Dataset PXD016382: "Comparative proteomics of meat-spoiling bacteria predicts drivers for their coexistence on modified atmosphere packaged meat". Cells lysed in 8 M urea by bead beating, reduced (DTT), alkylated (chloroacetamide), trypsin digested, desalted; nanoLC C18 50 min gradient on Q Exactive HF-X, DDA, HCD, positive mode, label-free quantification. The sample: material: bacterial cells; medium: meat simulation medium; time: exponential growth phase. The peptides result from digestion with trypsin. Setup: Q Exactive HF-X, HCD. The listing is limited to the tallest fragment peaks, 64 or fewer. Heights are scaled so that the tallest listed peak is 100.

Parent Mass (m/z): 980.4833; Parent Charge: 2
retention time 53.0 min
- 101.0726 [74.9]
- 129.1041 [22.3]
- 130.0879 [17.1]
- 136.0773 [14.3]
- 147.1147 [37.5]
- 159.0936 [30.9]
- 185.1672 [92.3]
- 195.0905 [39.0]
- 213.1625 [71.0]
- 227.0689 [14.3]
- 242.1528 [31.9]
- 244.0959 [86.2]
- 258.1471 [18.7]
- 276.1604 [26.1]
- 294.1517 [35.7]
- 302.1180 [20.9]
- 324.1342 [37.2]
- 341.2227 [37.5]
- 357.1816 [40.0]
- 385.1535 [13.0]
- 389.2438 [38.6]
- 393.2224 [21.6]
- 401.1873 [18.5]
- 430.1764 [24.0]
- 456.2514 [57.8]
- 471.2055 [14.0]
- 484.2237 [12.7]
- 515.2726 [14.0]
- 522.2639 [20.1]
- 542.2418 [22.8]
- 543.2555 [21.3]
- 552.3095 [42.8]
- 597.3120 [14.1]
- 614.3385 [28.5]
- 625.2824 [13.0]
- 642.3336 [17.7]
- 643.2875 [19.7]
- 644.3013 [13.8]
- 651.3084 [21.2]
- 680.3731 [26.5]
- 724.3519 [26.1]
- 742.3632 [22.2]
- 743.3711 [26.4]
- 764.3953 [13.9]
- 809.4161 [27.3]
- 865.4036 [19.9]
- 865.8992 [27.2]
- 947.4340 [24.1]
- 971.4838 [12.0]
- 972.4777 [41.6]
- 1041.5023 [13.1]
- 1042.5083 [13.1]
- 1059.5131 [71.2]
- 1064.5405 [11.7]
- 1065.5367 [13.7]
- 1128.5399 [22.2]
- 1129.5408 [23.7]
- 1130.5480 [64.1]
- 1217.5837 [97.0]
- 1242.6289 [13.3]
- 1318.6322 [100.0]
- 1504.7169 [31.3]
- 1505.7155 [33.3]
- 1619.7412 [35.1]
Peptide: VLQDWTSASYEQYLEK, 99%
Chemical formula: C89H130N20O30
Calculated mass: 1958.9262 Da
Matched intensity: 73%
Backbone bonds with an ion: 14 of 15
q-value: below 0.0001
Ion assignments: 101.0726 is imm. Q, 129.1041 is y1-H2O, 130.0879 is y1-NH3, 136.0773 is imm. Y, 147.1147 is y1, 159.0936 is imm. W, 185.1672 is a2, 213.1625 is b2, 242.1528 is internal-LQ, 244.0959 is internal-QD, 258.1471 is y2-H2O, 276.1604 is y2, 302.1180 is internal-DW, 341.2227 is b3, 357.1816 is internal-LQD, 389.2438 is y3, 430.1764 is internal-QDW, 456.2514 is b4, 552.3095 is y4, 614.3385 is a5, 642.3336 is b5, 651.3084 is y11-NH3(2+), 680.3731 is y5, 809.4161 is y6, 865.4036 is y14-H2O(2+), 865.8992 is y14-NH3(2+), 971.4838 is precursor-H2O(2+), 972.4777 is y7, 1041.5023 is y8-H2O, 1042.5083 is y8-H2O+i, 1059.5131 is y8, 1130.5480 is y9, 1217.5837 is y10, 1318.6322 is y11, 1504.7169 is y12, 1505.7155 is y12+i, 1619.7412 is y13